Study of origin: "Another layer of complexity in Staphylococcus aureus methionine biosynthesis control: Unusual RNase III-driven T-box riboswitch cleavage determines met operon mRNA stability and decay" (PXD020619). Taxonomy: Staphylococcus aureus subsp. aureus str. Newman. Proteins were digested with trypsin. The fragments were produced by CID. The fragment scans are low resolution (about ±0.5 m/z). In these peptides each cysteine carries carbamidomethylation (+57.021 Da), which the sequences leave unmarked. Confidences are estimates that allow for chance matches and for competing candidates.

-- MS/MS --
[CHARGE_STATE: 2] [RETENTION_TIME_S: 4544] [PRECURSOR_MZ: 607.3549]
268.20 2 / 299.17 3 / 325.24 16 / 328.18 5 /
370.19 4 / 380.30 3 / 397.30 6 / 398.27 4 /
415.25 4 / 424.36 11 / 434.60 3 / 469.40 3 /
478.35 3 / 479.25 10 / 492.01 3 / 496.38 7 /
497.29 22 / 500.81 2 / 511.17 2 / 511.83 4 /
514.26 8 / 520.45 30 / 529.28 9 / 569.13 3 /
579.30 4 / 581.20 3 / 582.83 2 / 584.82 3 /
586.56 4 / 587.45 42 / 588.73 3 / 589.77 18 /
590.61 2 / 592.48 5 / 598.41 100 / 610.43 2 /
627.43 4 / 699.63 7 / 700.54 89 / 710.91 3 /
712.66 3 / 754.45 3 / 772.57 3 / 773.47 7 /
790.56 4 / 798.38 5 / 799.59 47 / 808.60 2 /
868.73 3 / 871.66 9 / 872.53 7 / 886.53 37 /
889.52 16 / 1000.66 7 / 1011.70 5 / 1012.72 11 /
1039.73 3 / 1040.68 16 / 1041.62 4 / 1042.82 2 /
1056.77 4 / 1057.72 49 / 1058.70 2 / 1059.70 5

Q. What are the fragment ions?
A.
y2: 268.20
y3: 325.24
y4: 424.36
y5: 587.45
y6: 700.54
y7: 799.59
y8: 886.53
y9: 1000.66
y9++: 500.81
y10: 1057.72
y10++: 529.28
b4: 328.18
b5: 415.25
b6: 514.26
b7: 627.43
b8: 790.56
b9: 889.52
b11: 1059.70
y10-H2O: 1039.73
y10-NH3: 1040.68
y10-H2O++: 520.45
b5-H2O: 397.30
b6-H2O: 496.38
b6-NH3: 497.29
b7-NH3: 610.43
b8-NH3: 773.47
b9-H2O: 871.66
parent-H2O++: 598.41
y10 isotope: 1058.70

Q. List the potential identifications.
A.
1. GVGNSVIYVGLK[+8.0142] (secure, 99%)

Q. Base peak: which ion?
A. You are looking at parent-H2O++ at m/z 598.41, which corresponds to the whole peptide after loss of water.

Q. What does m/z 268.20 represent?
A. At m/z 268.20: y2, corresponding to the last 2 residues (LK), charge 1+.

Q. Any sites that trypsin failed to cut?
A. It has none.

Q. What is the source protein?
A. Phosphoribosylformylglycinamidine synthase subunit PurL (purL, A6QFS7), residues 206 to 217.